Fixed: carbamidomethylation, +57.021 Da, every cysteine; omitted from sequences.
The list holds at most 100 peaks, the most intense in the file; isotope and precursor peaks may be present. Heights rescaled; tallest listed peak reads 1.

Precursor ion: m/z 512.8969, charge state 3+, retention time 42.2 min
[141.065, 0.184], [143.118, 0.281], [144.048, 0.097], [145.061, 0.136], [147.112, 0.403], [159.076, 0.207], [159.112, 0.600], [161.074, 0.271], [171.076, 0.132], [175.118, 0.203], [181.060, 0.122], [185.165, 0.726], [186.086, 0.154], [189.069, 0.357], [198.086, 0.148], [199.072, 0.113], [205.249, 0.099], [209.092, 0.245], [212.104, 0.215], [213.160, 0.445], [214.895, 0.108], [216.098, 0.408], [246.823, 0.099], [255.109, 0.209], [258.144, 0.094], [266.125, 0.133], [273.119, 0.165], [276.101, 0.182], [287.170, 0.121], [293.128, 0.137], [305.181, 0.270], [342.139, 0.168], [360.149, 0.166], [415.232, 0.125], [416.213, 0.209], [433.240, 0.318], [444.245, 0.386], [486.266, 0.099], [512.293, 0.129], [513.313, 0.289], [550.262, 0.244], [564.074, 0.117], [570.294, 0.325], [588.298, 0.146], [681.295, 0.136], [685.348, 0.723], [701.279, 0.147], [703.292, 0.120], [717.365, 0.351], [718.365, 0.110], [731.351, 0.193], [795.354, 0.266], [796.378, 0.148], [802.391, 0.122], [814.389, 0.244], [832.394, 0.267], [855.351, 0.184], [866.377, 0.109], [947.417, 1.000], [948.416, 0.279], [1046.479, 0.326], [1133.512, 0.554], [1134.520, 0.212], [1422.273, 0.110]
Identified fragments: 147.112 = y(1) | 161.074 = a(2) | 189.069 = b(2) | 255.109 = internal GSQ-H2O | 273.119 = internal GSQ | 276.101 = b(3) | 287.170 = y(3)-H2O | 305.181 = y(3) | 360.149 = internal GSQS | 415.232 = y(4)-H2O | 416.213 = y(4)-NH3 | 433.240 = y(4) | 570.294 = y(5) | 717.365 = y(6) | 718.365 = y(6) iso1 | 814.389 = y(7)-H2O | 832.394 = y(7) | 947.417 = y(8) | 948.416 = y(8) iso1 | 1046.479 = y(9) | 1133.512 = y(10) | 1134.520 = y(10) iso1
First choice: MGSQSVDDFHQGTK
Assignment confidence: 99%
Chemical formula: C63H97N19O24S; Share of listed intensity explained: 42%; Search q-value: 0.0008; Source protein: Dihydropyrimidinase (Dpys, Q63150); Position in protein: 75-88; Protein's organism: Rattus norvegicus

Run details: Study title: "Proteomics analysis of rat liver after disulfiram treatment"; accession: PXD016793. Biological source: Rattus norvegicus. Recorded for this sample: strain: Sprague-Dawley; material: liver; treatment: disulfiram; dose: 100 mg/kg body weight; medium: standard diet; time: 12 weeks. Proteolysis: trypsin. Instrument: Q Exactive; fragmentation: HCD.